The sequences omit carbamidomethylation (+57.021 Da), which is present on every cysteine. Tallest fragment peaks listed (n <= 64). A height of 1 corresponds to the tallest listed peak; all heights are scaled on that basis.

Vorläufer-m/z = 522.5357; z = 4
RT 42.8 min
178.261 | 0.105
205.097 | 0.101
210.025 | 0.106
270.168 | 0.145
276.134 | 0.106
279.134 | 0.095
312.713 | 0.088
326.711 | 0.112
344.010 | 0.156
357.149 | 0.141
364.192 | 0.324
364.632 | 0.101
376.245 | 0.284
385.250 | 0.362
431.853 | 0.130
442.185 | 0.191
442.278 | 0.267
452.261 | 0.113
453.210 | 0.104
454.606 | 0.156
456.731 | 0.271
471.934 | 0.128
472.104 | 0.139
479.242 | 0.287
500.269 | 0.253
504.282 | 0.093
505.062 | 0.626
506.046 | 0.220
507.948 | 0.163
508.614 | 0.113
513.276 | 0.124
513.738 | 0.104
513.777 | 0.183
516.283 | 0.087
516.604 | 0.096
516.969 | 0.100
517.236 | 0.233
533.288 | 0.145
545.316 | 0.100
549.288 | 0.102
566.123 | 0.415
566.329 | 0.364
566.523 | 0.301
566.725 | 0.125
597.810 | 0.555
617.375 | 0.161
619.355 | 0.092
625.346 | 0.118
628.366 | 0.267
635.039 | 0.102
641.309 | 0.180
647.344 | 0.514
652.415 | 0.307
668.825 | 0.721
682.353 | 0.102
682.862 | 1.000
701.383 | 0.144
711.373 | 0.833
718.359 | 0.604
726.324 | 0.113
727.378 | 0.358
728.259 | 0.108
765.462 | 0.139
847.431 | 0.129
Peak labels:
ion	m/z
y3 +DRY	453.210
y5 +CL	726.324
y11++	668.825
y12++ +V	718.359
y12+++	479.242
y14+++ +PI	549.288
b4	442.278
b5++ +P	270.168
b6 +I	652.415
b6++	326.711
b7++ +V	376.245
b12++	617.375
b13+++ +Q	454.606
b14+++ +C	507.948
Best match: RTIAPIVGRTPAQCLDRY (high)
Mods: only the fixed ones
Elemental formula: C90H151N29O26S
Calculated mass: 2086.1106 Da
Matched intensity: 24%
Backbone bonds with an ion: 8 of 17

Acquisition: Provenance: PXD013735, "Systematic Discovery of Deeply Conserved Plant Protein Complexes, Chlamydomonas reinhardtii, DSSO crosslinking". Derived from Chlamydomonas reinhardtii. The sample: run type: fraction series; strain: UTEX 90; material: whole-cell native extract; treatment: DSSO crosslinking (0.5 mM, 1 hour); extract: size exclusion chromatography fraction of native extract; fraction: SEC fraction 15. Peptides were produced with chymotrypsin as the protease. Instrument: Orbitrap Fusion Lumos; fragmentation: CID.